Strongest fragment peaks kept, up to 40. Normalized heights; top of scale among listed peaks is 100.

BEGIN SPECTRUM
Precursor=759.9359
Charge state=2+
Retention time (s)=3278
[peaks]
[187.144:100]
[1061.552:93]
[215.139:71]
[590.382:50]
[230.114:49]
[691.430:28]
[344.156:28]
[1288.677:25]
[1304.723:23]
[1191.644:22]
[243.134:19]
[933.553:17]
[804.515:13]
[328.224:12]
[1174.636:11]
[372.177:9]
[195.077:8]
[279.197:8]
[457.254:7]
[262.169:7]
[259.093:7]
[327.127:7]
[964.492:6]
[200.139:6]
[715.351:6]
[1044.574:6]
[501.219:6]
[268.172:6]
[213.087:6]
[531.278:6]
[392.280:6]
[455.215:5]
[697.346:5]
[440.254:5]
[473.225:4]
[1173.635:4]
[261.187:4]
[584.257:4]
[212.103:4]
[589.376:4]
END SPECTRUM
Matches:
1. TILEEEITPTIQK[Label:2H(4)] [firm]
Modifications: a SILAC label on K13 | Chemical formula: C67H111[2H]4N15O24 | Calculated monoisotopic mass: 1517.8490 Da | Intensity explained: 60% | Bond coverage: 8 of 12 | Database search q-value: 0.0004 | Neutral mass: 1517.857 Da | Residues the ladder does not order: T1-I2, P9-T10, Q12-K13
Ions assigned: 279.197 -> y_2; 392.280 -> y_3; 590.382 -> y_5; 691.430 -> y_6; 804.515 -> y_7; 933.553 -> y_8; 1191.644 -> y_10; 1304.723 -> y_11; 215.139 -> b_2; 328.224 -> b_3; 715.351 -> b_6; 261.187 -> y_2-H2O; 262.169 -> y_2-NH3; 1173.635 -> y_10-H2O; 697.346 -> b_6-H2O; 187.144 -> a_2; 243.134 -> internal-LE; 259.093 -> internal-EE; 372.177 -> internal-LEE; 440.254 -> internal-PTIQ; 473.225 -> internal-EEIT; 501.219 -> internal-LEEE

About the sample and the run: The sample was sourced from Homo sapiens. The proteins had been digested by trypsin. The instrument in this experiment was Q Exactive Plus; ions were fragmented by HCD.